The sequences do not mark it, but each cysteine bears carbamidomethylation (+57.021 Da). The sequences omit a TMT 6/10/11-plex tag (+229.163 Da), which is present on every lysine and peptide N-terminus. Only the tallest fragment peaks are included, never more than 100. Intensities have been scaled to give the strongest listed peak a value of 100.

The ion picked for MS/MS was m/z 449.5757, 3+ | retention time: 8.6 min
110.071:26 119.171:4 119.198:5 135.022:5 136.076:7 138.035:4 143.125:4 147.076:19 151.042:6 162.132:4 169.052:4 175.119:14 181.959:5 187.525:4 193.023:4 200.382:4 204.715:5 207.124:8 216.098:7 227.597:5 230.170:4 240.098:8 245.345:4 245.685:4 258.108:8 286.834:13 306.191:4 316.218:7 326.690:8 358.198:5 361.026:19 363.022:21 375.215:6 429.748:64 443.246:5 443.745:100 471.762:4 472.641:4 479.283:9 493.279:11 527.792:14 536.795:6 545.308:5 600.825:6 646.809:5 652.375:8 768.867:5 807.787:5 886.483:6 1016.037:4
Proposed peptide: RHEPHVSQQ [0.99]
Modifications: only the fixed ones
Formula: C54[13C]4H92N19[15N]O17
Monoisotopic mass: 1345.7054 Da
Backbone bonds with an ion: 6 of 8
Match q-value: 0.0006
Source protein: Ubiquinol-cytochrome c reductase complex assembly factor 6 (Uqcc6, Q8BTC1)
Neutral mass: 1345.705 Da
Residues whose order the peaks leave open: R1-E3
What each peak is:
mz,ion
110.071,Imm-H
147.076,y1
216.098,SQ internal
230.170,tag ion
258.108,y2-NH3
326.690,b3²⁺
375.215,b4²⁺
443.745,b5²⁺
493.279,b6²⁺
527.792,b7-H2O²⁺
536.795,b7²⁺
600.825,b8²⁺
652.375,b3
886.483,b5

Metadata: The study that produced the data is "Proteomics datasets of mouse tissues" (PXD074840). The sample comes from Mus musculus. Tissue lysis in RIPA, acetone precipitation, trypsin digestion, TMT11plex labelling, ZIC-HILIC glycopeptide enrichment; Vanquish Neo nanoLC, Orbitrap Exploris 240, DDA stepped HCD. Conditions of this sample: strain: C57BL/6N; sex: male and female mixed in TMT set. Protease for the digest: trypsin. Fragment spectra were generated by HCD and measured on Orbitrap Exploris 240.